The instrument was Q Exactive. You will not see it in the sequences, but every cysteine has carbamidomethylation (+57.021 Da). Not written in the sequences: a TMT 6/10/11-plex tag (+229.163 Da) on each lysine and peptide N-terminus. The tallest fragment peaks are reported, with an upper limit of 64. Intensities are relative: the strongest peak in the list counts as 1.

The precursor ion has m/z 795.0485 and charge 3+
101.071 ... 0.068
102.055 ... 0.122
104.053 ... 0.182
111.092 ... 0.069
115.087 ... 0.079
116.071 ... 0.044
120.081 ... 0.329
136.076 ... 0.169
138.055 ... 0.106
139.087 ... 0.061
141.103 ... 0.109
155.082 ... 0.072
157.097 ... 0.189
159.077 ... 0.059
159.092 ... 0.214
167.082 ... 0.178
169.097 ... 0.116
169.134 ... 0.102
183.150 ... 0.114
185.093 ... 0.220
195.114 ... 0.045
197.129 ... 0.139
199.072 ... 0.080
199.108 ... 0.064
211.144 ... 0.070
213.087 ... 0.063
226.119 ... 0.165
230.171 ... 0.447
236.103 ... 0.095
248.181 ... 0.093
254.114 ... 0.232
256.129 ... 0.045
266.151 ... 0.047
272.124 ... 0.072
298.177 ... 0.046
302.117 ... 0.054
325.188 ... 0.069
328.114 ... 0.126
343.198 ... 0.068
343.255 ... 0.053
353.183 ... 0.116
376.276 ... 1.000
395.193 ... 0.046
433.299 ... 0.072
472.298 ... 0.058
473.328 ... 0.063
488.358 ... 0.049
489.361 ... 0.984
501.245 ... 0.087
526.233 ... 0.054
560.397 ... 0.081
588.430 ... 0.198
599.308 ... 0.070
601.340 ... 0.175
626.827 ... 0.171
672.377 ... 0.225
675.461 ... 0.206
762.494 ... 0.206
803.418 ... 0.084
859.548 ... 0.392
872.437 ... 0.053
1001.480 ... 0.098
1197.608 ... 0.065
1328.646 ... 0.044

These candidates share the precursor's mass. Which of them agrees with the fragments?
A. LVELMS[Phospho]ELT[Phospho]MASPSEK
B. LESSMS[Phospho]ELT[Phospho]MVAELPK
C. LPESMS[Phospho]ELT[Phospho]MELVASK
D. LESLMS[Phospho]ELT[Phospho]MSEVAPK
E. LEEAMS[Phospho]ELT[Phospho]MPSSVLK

Final answer: E, LEEAMS[Phospho]ELT[Phospho]MPSSVLK. b and y ions that find a matching peak: 2 for A, 6 for B, 2 for C, 4 for D and 11 for E.

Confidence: near certain, 99%
Interpreted peaks: 376.276 y1, 489.361 y2, 588.430 y3, 675.461 y4, 762.494 y5, 859.548 y6, 343.255 b1, 472.298 b2, 601.340 b3, 672.377 b4, 803.418 b5, 872.437 b6-98, 1001.480 b7-98, 157.097 int(PS-28), 167.082 int(PS-18), 185.093 int(PS), 254.114 int(PSS-18), 272.124 int(PSS), 102.055 immonium E, 104.053 immonium M, 230.171 whole tag